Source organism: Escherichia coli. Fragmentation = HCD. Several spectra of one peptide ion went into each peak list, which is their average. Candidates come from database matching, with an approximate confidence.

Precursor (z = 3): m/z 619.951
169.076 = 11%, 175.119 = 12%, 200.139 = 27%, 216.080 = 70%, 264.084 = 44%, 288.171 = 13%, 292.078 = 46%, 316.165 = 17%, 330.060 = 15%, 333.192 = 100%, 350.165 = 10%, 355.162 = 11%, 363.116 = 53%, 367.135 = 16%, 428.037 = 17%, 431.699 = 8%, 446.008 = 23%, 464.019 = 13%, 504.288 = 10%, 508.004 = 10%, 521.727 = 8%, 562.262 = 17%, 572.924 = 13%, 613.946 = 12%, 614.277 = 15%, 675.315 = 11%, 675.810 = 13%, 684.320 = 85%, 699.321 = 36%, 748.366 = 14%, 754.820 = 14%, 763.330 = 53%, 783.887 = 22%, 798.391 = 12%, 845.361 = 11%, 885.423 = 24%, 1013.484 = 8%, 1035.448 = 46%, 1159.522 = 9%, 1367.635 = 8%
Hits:
#1 C(+57.02)MAKPGAEQSVHNDWK [99%]
Mods: carbamidomethylation on C1
Calculated monoisotopic mass: 1856.8298 Da
Intensity explained: 73%
Protein match: Uncharacterized protein YjbR (yjbR, P0AF50)
Organism: Escherichia coli
Labelled peaks:
333.192 → y2
684.320 → y12^2
763.330 → b14^2
363.116 → b3
292.078 → b2
264.084 → a2
699.321 → y5
200.139 → int AK
885.423 → y7
783.887 → y14^2
562.262 → y4
316.165 → y2-17
367.135 → int HND
614.277 → precursor-17^3
754.820 → b14-17^2
748.366 → y13^2
675.810 → y12-17^2
798.391 → y6
613.946 → precursor-18^3
845.361 → b8
355.162 → int PGAE
675.315 → y12-18^2
350.165 → y5^2
1159.522 → b11
1013.484 → y8
1367.635 → y12
521.727 → b10-18^2